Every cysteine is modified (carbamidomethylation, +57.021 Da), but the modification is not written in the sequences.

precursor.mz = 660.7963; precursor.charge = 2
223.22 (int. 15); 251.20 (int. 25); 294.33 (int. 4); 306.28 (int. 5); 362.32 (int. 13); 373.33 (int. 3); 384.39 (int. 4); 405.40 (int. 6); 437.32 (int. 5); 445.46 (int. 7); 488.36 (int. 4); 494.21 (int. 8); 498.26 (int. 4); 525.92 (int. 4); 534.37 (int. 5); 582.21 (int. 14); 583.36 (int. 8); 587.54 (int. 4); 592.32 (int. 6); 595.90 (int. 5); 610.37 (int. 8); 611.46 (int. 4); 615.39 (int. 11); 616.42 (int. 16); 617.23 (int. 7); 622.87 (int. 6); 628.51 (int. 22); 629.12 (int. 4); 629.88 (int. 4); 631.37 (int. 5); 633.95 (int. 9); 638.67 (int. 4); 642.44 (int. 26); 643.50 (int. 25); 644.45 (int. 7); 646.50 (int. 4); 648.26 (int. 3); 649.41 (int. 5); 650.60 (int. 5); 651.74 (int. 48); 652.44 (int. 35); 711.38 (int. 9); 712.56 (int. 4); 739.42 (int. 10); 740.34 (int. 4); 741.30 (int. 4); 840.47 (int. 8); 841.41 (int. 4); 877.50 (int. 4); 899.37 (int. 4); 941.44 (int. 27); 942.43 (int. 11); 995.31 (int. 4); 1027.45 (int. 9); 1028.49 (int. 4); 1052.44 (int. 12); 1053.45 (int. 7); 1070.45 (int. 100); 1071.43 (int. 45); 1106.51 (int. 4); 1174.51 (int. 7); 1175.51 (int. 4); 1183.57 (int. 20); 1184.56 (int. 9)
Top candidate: HIETEECQFK
Est. probability: 99%
Other possibilities: none in contention
Molecular formula: C56H85N15O20S
Theoretical neutral mass: 1319.5816 Da
Mass error: -2.7 ppm
Matched intensity: 58%
Bond coverage: 9 of 9
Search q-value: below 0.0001
Order not shown by the fragments: none
Annotation:
y8: 1070.45
precursor-H2O(2+): 651.74
y8 M+1: 1071.43
y7: 941.44
b2: 251.20
y9: 1183.57
a2: 223.22
y4: 582.21
b3-H2O: 362.32
y8-H2O: 1052.44
y7 M+1: 942.43
b6: 739.42
y9 M+1: 1184.56
y5: 711.38
b8: 1027.45
b5: 610.37
y6: 840.47
b9: 1174.51
y5 M+1: 712.56
y2: 294.33
b7: 899.37
y6 M+1: 841.41
b8 M+1: 1028.49
b6 M+1: 740.34
b5 M+1: 611.46
b9 M+1: 1175.51

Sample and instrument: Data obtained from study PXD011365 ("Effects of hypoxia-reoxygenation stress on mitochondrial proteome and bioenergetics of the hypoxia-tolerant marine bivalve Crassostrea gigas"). This sample is of Magallana gigas origin. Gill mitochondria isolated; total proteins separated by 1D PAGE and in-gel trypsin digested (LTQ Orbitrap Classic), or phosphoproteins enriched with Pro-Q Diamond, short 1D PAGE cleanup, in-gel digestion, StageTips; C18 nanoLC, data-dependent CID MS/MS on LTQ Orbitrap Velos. Recorded for this sample: material: gill mitochondria; extract: phosphoprotein-enriched mitochondrial proteins. The digesting enzyme was trypsin. Fragment tolerance: 0.5 m/z.